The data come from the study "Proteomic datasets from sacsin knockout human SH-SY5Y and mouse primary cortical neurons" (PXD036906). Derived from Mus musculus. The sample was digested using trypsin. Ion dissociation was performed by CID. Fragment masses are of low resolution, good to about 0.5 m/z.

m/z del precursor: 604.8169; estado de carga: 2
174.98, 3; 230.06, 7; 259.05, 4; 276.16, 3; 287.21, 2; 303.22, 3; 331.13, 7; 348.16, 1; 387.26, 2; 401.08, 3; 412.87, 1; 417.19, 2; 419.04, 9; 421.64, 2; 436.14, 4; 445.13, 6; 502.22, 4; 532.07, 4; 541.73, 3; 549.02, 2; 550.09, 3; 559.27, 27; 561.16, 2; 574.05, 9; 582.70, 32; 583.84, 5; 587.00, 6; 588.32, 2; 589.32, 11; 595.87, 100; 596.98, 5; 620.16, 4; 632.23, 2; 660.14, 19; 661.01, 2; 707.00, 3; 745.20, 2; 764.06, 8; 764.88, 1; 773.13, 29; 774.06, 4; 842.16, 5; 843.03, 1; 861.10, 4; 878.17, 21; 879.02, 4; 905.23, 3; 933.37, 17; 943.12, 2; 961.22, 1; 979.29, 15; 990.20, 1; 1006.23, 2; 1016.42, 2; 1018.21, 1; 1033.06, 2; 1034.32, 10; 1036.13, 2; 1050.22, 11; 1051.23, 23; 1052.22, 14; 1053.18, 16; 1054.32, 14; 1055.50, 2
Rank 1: [TMT6plex]-TNGSALC[Carbamidomethyl]TR 0.99
Modifications: a TMT 6/10/11-plex tag on the N-terminus and carbamidomethylation on C7
Bond coverage: 8 of 8
From protein: Protein flightless-1 homolog (Flii, Q9JJ28)
Location: 1063-1071
Residues the ladder does not order: none
Fragment ions: 174.98 y1 | 276.16 y2 | 436.14 y3 | 549.02 y4 | 620.16 y5 | 764.06 y7 | 878.17 y8 | 331.13 b1 | 445.13 b2 | 502.22 b3 | 589.32 b4 | 660.14 b5 | 773.13 b6 | 933.37 b7 | 1034.32 b8 | 259.05 y2-NH3 | 419.04 y3-NH3 | 532.07 y4-NH3 | 1016.42 b8-H2O | 303.22 a1 | 417.19 a2 | 595.87 prec-H2O^2 | 661.01 b5 iso1 | 764.88 y7 iso1 | 774.06 b6 iso1 | 879.02 y8 iso1